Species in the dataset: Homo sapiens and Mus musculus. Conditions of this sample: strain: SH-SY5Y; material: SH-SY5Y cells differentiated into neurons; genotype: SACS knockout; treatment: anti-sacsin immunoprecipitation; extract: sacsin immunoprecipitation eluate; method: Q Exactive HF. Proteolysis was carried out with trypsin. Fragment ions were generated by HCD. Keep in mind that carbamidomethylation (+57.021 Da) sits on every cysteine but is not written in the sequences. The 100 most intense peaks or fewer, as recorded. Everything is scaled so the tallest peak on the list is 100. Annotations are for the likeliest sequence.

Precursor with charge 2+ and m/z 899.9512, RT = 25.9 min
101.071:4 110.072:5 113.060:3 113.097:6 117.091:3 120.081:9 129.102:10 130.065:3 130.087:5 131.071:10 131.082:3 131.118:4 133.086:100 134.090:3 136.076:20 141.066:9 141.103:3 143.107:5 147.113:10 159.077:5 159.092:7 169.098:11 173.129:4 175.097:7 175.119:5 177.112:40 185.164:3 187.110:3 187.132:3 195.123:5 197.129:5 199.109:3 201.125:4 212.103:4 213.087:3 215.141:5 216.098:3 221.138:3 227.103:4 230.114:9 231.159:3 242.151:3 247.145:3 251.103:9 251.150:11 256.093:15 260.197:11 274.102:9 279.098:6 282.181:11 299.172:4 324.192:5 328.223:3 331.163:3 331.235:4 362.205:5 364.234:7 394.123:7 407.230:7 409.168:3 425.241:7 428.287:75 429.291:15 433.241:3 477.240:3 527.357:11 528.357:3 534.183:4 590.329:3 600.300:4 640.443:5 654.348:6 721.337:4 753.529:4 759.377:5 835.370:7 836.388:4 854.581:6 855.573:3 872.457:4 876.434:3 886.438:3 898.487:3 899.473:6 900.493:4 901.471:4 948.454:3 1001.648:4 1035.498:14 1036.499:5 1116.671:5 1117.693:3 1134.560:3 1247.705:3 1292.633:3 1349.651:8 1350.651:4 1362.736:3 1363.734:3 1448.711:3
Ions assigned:
120.08 → imm(F)
129.10 → y1-H2O+
130.09 → y1-NH3+
131.08 → a2+
136.08 → imm(Y)
141.07 → b2-H2O+
147.11 → y1+
159.08 → b2+
256.09 → b3-H2O+
260.20 → y2+
274.10 → b3+
282.18 → int PAL
328.22 → int TLL
331.24 → y3+
394.12 → int DYD
428.29 → y4+
429.29 → y4+ 13C
527.36 → y5+
528.36 → y5+ 13C
534.18 → b5-H2O+
640.44 → y6+
753.53 → y7+
854.58 → y8+
1001.65 → y9+
1116.67 → y10+
1247.71 → y11+
1362.74 → y12+
1363.73 → y12+ 13C
Ranked matches:
* GTDYDMDFTLLVPALK (99%)
Elemental formula: C82H127N17O26S
Explained intensity: 37%
Cleavages seen: 14 of 15
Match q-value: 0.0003
Neutral mass: 1797.888 Da
Stretches of unproven order: G1-T2